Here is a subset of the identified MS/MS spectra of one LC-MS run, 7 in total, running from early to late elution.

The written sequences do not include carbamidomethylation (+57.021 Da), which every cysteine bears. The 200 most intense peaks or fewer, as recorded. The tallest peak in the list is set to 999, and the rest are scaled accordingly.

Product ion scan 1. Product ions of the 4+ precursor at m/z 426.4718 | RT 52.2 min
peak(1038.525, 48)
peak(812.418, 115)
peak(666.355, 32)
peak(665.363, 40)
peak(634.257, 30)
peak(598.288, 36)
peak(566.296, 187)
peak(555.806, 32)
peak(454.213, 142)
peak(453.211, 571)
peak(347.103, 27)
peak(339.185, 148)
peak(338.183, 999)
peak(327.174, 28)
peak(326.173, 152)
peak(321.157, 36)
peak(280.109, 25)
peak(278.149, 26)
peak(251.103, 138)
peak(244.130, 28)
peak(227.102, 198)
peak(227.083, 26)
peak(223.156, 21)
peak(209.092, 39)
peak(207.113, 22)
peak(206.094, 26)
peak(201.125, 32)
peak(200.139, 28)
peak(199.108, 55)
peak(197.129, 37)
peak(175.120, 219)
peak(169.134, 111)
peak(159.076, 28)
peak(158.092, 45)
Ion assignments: 175.120 y1, 338.183 y2, 453.211 y3, 566.296 y4, 665.363 y5, 244.130 b2, 812.418 b7, 158.092 y1-NH3, 321.157 y2-NH3, 227.102 b2-NH3, 666.355 b6-NH3, 169.134 internal PV-CO, 197.129 internal PV, 326.173 internal PVE, 327.174 internal PVE 13C, 339.185 y2 13C, 454.213 y3 13C
Likeliest peptide: KDDKPVEPEVIDYR (prob. 99%)

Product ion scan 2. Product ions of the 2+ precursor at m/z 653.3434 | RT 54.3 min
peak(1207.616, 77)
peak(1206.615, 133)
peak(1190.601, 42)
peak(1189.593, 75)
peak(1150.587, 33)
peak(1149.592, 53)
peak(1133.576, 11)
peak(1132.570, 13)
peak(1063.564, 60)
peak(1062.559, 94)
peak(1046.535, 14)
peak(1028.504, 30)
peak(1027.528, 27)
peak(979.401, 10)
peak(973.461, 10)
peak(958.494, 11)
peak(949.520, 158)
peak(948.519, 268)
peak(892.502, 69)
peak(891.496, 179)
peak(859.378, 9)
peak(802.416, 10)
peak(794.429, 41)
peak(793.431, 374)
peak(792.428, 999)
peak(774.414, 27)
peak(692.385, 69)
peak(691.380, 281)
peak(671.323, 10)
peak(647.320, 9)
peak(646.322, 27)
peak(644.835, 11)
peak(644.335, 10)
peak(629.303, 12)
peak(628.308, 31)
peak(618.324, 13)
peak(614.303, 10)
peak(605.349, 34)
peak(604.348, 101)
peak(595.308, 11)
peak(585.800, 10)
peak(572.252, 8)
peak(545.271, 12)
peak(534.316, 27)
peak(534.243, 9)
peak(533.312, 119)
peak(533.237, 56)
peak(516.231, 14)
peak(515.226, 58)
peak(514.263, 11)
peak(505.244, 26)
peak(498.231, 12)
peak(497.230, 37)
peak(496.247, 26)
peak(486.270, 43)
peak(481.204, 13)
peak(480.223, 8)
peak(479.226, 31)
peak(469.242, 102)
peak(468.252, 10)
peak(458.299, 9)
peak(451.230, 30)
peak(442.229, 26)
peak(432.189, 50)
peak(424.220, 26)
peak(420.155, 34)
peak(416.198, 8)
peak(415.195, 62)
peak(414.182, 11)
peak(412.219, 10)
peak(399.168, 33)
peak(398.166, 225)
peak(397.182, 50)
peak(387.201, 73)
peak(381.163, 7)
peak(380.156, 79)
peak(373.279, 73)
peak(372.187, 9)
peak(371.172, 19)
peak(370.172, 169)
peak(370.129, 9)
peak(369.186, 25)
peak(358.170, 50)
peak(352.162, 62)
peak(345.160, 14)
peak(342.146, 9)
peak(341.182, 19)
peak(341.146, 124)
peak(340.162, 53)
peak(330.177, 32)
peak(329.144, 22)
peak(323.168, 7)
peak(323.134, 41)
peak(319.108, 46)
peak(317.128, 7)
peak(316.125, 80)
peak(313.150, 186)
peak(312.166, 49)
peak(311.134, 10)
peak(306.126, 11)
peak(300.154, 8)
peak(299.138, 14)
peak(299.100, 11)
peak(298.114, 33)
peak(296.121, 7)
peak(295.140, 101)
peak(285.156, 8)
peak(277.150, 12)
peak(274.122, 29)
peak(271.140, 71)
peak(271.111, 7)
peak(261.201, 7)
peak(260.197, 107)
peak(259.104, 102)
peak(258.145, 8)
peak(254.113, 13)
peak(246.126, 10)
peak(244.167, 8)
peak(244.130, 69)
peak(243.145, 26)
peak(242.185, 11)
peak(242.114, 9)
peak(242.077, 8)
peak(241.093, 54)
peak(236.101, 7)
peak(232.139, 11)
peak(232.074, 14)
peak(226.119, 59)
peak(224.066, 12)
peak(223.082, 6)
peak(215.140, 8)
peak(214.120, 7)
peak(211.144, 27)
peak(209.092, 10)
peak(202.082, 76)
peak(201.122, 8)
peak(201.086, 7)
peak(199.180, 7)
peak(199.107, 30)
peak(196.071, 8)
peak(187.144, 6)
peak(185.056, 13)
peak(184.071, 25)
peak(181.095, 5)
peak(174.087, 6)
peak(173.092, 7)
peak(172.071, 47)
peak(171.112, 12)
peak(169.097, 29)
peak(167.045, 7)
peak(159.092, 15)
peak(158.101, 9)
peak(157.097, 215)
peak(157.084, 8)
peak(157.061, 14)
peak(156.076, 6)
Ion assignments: 260.197 y2, 373.279 y3, 533.312 y4, 604.348 y5, 691.380 y6, 792.428 y7, 891.496 y8, 948.519 y9, 1062.559 y10, 1149.592 y11, 1206.615 y12, 157.097 b2, 244.130 b3, 358.170 b4, 415.195 b5, 514.263 b6, 242.185 y2-H2O, 774.414 y7-H2O, 1132.570 y11-NH3, 1189.593 y12-NH3, 226.119 b3-H2O, 340.162 b4-H2O, 341.146 b4-NH3, 397.182 b5-H2O, 398.166 b5-NH3, 496.247 b6-H2O, 497.230 b6-NH3, 330.177 a4, 387.201 a5, 486.270 a6, 644.335 prec-H2O++, 644.835 prec-NH3++, 172.071 internal NG, 174.087 internal SN-CO, 184.071 internal SN-H2O, 201.122 internal VT, 202.082 internal SN, 232.074 internal AC, 241.093 internal GSN-H2O, 246.126 internal CL-CO, 258.145 internal GVT, 259.104 internal GSN, 271.140 internal NGV, 274.122 internal CL, 316.125 internal GSNG, 319.108 internal SAC, 345.160 internal ACL, 372.187 internal NGVT, 420.155 internal TSAC, 432.189 internal SACL, 158.101 b2 13C, 261.201 y2 13C, 317.128 internal GSNG 13C, 342.146 b4-NH3 13C, 399.168 b5-NH3 13C, 416.198 b5 13C, 498.231 b6-NH3 13C, 534.316 y4 13C, 605.349 y5 13C, 692.385 y6 13C, 793.431 y7 13C, 794.429 y7 13C2, 892.502 y8 13C, 949.520 y9 13C, 1063.564 y10 13C, 1133.576 y11-NH3 13C, 1150.587 y11 13C, 1190.601 y12-NH3 13C, 1207.616 y12 13C
Likeliest peptide: VGSNGVTSACLIK (prob. 99%)

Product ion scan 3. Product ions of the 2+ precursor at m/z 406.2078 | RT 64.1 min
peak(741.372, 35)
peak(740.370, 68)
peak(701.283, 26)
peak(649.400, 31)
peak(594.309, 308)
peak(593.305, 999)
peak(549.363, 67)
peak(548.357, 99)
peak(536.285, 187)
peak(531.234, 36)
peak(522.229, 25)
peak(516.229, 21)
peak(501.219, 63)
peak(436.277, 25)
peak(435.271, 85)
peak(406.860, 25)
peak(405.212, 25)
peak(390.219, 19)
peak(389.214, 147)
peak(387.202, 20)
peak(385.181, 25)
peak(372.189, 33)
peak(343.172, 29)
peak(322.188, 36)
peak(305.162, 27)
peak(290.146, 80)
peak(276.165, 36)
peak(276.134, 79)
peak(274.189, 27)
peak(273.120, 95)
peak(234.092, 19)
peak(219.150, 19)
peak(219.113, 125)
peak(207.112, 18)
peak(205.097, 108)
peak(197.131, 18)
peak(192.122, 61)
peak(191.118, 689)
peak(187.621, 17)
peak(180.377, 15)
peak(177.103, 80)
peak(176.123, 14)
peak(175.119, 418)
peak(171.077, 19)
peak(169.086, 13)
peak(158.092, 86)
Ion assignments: 175.119 y1, 290.146 y2, 389.214 y3, 536.285 y4, 593.305 y5, 740.370 y6, 219.113 b2, 276.134 b3, 158.092 y1-NH3, 273.120 y2-NH3, 372.189 y3-NH3, 191.118 a2, 177.103 internal FG-CO, 205.097 internal FG, 176.123 y1 13C, 192.122 a2 13C, 390.219 y3 13C, 594.309 y5 13C, 741.372 y6 13C
Likeliest peptide: AFGFVDR (prob. 99%)

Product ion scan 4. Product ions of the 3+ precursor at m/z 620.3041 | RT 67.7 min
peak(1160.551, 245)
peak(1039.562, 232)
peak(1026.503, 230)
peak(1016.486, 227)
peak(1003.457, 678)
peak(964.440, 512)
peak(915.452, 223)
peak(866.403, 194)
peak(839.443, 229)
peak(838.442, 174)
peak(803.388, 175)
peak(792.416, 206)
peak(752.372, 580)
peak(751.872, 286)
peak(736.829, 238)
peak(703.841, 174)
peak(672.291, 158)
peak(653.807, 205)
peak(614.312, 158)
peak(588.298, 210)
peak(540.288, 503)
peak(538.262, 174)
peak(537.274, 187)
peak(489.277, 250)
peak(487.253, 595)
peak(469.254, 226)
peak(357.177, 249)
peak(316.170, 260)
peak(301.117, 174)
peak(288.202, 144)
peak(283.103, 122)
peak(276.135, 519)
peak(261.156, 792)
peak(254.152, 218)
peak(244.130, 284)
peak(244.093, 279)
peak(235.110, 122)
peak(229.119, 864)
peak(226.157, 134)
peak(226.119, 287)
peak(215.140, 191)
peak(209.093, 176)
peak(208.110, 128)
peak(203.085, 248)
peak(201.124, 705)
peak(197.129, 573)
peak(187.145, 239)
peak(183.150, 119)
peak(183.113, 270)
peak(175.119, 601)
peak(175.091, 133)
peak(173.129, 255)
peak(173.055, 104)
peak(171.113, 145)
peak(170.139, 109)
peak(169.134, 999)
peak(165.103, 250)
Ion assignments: 261.156 y2, 487.253 y4, 244.130 y4++, 588.298 y5, 866.403 y7, 1003.457 y8, 653.807 y11++, 751.872 y13++, 229.119 b2, 357.177 b3, 838.442 b8-H2O, 839.443 b8-NH3, 201.124 a2
Likeliest peptide: LDQPVFGVHYDTPENK (prob. 99%)

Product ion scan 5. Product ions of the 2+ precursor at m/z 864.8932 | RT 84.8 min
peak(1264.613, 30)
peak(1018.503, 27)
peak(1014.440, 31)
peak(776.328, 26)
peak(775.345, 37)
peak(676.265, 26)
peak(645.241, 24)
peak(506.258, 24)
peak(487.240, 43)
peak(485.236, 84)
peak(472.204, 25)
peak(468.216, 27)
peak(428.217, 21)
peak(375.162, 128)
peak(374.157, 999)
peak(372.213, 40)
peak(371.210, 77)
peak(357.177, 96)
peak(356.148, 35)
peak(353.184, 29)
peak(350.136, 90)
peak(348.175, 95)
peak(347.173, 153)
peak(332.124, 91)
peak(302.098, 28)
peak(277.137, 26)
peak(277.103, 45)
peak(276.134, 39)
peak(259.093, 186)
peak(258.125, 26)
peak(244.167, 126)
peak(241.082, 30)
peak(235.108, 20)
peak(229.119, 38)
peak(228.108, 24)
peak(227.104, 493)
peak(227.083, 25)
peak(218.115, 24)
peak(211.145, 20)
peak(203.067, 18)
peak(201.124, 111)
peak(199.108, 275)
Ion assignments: 277.103 y2, 374.157 y3, 487.240 y4, 229.119 b2, 357.177 b3, 428.217 b4, 485.236 b5, 1014.440 b10, 259.093 y2-H2O, 356.148 y3-H2O, 201.124 a2, 199.108 internal PE-CO, 211.145 internal IP, 227.104 internal PE, 302.098 internal DGE, 228.108 internal PE 13C, 375.162 y3 13C
Likeliest peptide: DIQAGIDDGEVEIPEE (prob. 99%)

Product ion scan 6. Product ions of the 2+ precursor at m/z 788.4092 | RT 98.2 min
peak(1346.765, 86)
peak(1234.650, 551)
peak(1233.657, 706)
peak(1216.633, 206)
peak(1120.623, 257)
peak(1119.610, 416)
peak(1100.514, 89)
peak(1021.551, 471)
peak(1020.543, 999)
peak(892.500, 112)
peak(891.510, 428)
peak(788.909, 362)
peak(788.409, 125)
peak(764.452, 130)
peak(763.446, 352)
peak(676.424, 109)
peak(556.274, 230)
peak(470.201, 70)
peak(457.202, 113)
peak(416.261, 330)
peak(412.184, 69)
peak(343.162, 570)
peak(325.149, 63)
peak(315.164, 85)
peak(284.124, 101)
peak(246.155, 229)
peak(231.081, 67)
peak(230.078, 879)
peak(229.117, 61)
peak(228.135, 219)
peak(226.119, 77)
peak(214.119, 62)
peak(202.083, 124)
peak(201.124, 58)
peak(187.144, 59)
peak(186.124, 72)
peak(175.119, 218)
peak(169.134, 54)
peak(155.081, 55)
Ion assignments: 175.119 y1, 246.155 y2, 416.261 y4, 676.424 y6, 763.446 y7, 891.510 y8, 1020.543 y9, 1119.610 y10, 1233.657 y11, 1346.765 y12, 230.078 b2, 343.162 b3, 457.202 b4, 556.274 b5, 1216.633 y11-NH3, 325.149 b3-H2O, 202.083 a2, 315.164 a3, 788.409 prec++, 186.124 internal NV-CO, 201.124 internal DI-CO, 214.119 internal NV, 228.135 internal IN, 229.117 internal DI, 231.081 b2 13C, 764.452 y7 13C, 1021.551 y9 13C, 1120.623 y10 13C, 1234.650 y11 13C
Likeliest peptide: NDINVEQSFLGIAR (prob. 99%)

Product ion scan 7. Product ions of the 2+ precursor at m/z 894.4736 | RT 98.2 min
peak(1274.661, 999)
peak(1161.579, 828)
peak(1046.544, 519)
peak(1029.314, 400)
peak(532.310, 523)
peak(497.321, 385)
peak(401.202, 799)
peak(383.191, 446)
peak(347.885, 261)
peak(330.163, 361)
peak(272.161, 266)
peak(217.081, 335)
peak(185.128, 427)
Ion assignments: 532.310 y5, 1046.544 y10, 1161.579 y11, 1274.661 y12, 185.128 b2, 272.161 b3, 401.202 b4, 383.191 b4-H2O, 217.081 internal SE
Likeliest peptide: LASEIIDTANDIGNTIK (prob. 90%)

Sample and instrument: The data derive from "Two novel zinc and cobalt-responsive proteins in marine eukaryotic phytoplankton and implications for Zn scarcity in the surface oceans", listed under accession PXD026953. Experimental condition: organism: Thalassiosira pseudonana; strain: CCMP1335; material: whole cells; treatment: cobalt added (no zinc); time: log phase; medium: EDTA-buffered trace metal seawater medium. The enzyme used for digestion was trypsin. The measurements were made on Q Exactive.